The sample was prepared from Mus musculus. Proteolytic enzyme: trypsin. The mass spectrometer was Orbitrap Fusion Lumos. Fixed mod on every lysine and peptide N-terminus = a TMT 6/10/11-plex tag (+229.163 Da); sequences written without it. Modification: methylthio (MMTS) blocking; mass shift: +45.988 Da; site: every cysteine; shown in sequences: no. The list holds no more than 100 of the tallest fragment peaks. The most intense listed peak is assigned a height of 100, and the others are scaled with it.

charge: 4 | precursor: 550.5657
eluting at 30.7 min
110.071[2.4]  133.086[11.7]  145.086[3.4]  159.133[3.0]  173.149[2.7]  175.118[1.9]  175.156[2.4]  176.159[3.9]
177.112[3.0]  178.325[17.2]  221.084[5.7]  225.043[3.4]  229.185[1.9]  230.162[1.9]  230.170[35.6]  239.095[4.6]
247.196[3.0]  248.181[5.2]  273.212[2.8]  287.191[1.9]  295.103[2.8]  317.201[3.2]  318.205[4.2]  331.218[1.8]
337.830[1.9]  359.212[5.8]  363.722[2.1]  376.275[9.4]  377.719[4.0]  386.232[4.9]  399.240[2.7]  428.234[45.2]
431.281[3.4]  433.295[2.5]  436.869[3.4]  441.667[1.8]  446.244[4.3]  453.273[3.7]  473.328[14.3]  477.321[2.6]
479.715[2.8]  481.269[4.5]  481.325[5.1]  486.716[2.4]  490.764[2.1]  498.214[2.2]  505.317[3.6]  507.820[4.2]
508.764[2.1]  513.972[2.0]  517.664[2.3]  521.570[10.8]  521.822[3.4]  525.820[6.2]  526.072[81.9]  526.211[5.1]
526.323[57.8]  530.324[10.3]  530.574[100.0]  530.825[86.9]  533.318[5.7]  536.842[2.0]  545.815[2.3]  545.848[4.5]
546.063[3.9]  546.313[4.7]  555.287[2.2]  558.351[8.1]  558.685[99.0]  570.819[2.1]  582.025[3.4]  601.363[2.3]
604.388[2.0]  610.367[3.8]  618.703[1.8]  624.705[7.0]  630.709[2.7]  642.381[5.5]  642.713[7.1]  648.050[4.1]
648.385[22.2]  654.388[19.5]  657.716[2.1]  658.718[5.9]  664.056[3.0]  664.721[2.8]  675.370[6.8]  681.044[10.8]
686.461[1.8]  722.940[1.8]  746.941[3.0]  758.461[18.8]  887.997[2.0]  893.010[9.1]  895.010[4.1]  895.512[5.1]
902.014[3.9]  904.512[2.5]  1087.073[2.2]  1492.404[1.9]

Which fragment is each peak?
mz,ion
376.275,y1 +K
505.317,y2 +E
604.388,y3 +V
481.325,y4^2 +K
545.848,y5^2 +E
610.367,y6^2 +E
558.685,y8^3 +PK
359.212,b1 +E
526.211,b2 +S[Phospho]
490.764,b4^2 +PK
555.287,b5^2 +E
536.842,y5-H2O^2
601.363,y6-H2O^2
428.234,b2-H3PO4
570.819,b6-H3PO4^2
331.218,a1
498.214,a2
526.072,prec-H3PO4^4
546.063,prec-H2O^4
546.313,prec-NH3^4
230.170,whole tag
526.323,prec-H3PO4^4 iso1

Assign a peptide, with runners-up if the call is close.
ES[Phospho]PKEEKVEK
Assignment confidence: very strong
Also possible: none found

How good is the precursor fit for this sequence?
With a calculated m/z of 550.5665, the error comes to -1.5 ppm.